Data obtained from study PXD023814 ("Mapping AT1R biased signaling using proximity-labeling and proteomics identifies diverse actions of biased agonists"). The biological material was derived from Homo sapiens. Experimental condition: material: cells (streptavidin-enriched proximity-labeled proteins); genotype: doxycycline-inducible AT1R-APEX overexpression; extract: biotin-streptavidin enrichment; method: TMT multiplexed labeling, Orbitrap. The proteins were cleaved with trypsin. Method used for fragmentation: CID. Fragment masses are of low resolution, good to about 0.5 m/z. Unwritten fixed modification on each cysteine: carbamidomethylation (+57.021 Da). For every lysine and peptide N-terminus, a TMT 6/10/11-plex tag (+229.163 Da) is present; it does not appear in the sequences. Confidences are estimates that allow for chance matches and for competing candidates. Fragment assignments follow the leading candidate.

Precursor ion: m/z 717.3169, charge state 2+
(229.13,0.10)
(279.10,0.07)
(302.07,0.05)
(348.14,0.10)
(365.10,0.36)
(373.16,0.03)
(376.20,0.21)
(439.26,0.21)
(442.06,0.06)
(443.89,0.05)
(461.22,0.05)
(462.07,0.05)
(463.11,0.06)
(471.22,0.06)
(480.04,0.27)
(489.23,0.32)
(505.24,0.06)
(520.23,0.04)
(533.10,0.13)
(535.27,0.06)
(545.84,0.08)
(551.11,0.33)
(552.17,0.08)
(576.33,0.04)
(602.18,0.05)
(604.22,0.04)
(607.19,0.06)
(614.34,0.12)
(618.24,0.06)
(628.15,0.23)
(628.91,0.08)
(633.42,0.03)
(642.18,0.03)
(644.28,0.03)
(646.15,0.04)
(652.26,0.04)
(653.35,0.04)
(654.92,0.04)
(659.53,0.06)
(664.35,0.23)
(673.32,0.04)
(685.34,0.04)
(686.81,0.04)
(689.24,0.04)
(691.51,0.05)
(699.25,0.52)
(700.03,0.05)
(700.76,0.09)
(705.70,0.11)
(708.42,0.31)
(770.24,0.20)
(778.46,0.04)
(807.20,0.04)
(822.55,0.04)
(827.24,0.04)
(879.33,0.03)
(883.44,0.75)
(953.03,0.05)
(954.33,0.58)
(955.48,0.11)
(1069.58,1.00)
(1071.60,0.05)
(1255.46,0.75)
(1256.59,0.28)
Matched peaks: 365.10 (y2 +WC); 480.04 (y3 +D); 551.11 (y4 +A); 664.35 (y5 +I); 827.24 (y6 +Y); 607.19 (b3 +DFD); 770.24 (b4 +Y); 883.44 (b5 +I); 954.33 (b6 +A); 1069.58 (b7 +D); 1255.46 (b8 +W); 462.07 (y3-H2O); 533.10 (y4-H2O); 646.15 (y5-H2O); 708.42 (prec-H2O 2+); 552.17 (y4 iso1); 955.48 (b6 iso1); 1256.59 (b8 iso1)
Top hit: DFDYIADWC
Confidence: 0.99
PTMs: only the fixed ones | Molecular formula: C63[13C]4H89N12[15N]O20S | Calculated mass: 1432.6172 Da | Intensity explained: 60% | Cleavages seen: 6 of 8 | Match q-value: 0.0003 | Protein match: Serine/threonine-protein kinase N2 (PKN2, Q16513) | Position in protein: 976-984 | Taxon: Homo sapiens | Neutral mass: 1432.619 Da | Order not shown by the fragments: D1-D3